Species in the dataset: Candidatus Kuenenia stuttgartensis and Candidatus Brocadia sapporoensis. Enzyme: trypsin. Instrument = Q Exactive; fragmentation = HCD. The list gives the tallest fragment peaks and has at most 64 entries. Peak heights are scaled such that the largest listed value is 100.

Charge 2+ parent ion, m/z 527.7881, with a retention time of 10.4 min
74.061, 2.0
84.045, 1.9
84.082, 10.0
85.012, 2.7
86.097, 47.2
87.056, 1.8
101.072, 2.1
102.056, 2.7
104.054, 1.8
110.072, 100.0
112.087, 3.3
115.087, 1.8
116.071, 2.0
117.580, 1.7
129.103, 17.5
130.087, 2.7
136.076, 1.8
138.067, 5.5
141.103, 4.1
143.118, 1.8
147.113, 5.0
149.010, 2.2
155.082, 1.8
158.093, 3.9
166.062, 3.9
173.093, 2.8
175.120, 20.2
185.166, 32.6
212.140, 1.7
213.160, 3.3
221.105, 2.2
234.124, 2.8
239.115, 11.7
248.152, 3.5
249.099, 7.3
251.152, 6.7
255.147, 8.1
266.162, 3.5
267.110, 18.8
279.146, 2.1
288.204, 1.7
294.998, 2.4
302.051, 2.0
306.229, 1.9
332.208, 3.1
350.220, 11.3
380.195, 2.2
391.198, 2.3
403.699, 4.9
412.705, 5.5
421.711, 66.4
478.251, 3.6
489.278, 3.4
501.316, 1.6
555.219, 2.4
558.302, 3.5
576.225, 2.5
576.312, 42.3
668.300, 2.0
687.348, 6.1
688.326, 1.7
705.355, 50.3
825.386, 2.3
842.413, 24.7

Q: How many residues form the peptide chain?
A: 9 residues.

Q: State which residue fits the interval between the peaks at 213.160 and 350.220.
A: Here the gap is 137.060, a match for histidine (H) with its residue mass of 137.059.

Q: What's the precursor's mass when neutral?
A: Result 1053.562 Da; calc: (m/z − 1.00728) × 2.

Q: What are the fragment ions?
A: 84.045 -> imm. E-H2O, 86.097 -> imm. L/I, 87.056 -> imm. N, 102.056 -> imm. E, 110.072 -> imm. H, 112.087 -> imm. R-NH3, 158.093 -> y1-NH3, 175.120 -> y1, 185.166 -> a2, 213.160 -> b2, 239.115 -> HE-CO internal, 249.099 -> HE-H2O internal, 251.152 -> IH internal, 267.110 -> HE internal, 288.204 -> y2, 332.208 -> b3-H2O, 350.220 -> b3, 380.195 -> IHE internal, 412.705 -> y7-H2O++, 421.711 -> y7++, 478.251 -> y8++, 489.278 -> y4, 558.302 -> y5-H2O, 576.312 -> y5, 687.348 -> y6-H2O, 688.326 -> y6-NH3, 705.355 -> y6, 825.386 -> y7-NH3, 842.413 -> y7

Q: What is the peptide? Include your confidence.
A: VIHESSNLR
Conf.: confident

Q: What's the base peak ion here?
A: The signal at m/z 110.072 corresponds to imm. H, namely the immonium ion of histidine.

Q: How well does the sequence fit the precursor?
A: Calculated m/z 527.7856 implies an error of +4.7 ppm.